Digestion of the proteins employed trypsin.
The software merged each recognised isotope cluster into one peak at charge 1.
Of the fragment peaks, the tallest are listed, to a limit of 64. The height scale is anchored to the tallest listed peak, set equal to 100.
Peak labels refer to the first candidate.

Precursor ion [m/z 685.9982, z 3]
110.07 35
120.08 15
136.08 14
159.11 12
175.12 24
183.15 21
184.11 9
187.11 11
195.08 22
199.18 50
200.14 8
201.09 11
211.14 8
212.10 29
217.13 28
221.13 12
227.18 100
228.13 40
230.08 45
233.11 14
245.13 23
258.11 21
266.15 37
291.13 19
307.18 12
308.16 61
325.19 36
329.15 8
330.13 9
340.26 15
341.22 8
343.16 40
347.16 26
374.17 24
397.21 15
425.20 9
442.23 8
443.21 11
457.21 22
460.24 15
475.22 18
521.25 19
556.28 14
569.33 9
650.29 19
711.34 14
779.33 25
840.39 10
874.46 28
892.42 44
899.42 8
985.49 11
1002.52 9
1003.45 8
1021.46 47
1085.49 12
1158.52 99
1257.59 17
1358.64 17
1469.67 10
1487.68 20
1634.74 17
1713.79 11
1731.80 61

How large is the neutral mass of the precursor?
2054.973 Da [(m/z − 1.00728) × 3].

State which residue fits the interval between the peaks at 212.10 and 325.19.
With a residue mass of 113.08, leucine or isoleucine (L/I) matches the gap of 113.09.

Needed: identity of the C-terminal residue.
R, arginine.

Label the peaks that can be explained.
y1 175.12, y4 521.25, y5 650.29, y6 779.33, y7 892.42, y8 1021.46, y9 1158.52, y10 1257.59, y11 1358.64, y12 1487.68, y13 1634.74, y14 1731.80, b2 212.10, b3 325.19, y8-18 1003.45, y12-18 1469.67, y14-18 1713.79, b2-17 195.08, b3-18 307.18, b3-17 308.16, a2 184.11, int PL-28 183.15, int PL 211.14, int PF-28 217.13, int PF 245.13, int PFE 374.17, int PFET 475.22, int PFETVH 711.34, imm H 110.07, imm F 120.08

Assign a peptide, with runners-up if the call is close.
NPLPFETVHELEESC[Carbamidomethyl]VR
Confidence in the match: high, 99%

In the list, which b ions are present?
b2 and b3.

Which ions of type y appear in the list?
y1, y4, y5, y6, y7, y8, y9, y10, y11, y12, y13 and y14.

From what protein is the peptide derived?
Uncharacterized protein LOC118264989 (LOC118264989, A0A9R0CYI5, Spodoptera frugiperda), residues 22 to 38.